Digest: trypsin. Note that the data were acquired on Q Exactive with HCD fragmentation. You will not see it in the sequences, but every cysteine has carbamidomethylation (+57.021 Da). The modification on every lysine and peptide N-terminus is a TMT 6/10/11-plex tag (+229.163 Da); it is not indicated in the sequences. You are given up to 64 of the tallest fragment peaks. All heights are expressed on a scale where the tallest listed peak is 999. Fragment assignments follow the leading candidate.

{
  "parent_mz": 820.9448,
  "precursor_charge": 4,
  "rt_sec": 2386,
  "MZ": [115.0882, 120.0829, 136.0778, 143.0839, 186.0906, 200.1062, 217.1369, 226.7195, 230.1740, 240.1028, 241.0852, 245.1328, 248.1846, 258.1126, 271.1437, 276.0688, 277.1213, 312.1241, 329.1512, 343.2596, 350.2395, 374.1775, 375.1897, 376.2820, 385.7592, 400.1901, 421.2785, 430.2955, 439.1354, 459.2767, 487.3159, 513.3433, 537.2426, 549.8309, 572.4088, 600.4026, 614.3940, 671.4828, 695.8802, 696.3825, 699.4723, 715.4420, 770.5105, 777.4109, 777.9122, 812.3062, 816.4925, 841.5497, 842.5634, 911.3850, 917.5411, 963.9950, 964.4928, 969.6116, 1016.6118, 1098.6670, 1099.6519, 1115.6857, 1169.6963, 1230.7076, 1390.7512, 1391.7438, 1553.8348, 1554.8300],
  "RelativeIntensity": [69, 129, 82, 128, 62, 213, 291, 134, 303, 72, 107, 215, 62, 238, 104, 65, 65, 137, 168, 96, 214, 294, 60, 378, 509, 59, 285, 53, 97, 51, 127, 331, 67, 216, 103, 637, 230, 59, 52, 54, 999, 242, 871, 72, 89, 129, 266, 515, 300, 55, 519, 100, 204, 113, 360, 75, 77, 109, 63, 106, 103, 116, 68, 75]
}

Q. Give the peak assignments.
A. y1 376.2820, y2 513.3433, y3 614.3940, y4 715.4420, y5 816.4925, y6 917.5411, y6++ 459.2767, y7 1016.6118, y8 1115.6857, y9 1230.7076, y10 1390.7512, y10++ 695.8802, y11++ 777.4109, y14++ 963.9950, b1 343.2596, b2 430.2955, b3 487.3159, b4 600.4026, b5 699.4723, b6 770.5105, b7 841.5497, b8 969.6116, b10 1169.6963, y8-NH3++ 549.8309, a4 572.4088, a5 671.4828, AA-CO internal 115.0882, AA internal 143.0839, AN internal 186.0906, AQ internal 200.1062, PF-CO internal 217.1369, QE-H2O internal 240.1028, PF internal 245.1328, QE internal 258.1126, AAQ internal 271.1437, CD internal 276.0688, FE internal 277.1213, AQE internal 329.1512, PFE internal 374.1775, AAQE internal 400.1901, YCD internal 439.1354, PFEY internal 537.2426, PFEYCD internal 812.3062, Imm-F 120.0829, Imm-Y 136.0778, intact tag 230.1740, y10++ isotope 696.3825, y11++ isotope 777.9122, b7 isotope 842.5634, y14++ isotope 964.4928, y10 isotope 1391.7438

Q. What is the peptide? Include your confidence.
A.
1. ISGLVAAQEAANPFEYCDVVTTTTHK (0.99)

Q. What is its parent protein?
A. Serine hydroxymethyltransferase 4 (SHM4, O23254), residues 219 to 244; number of other genes with the same peptide: 2.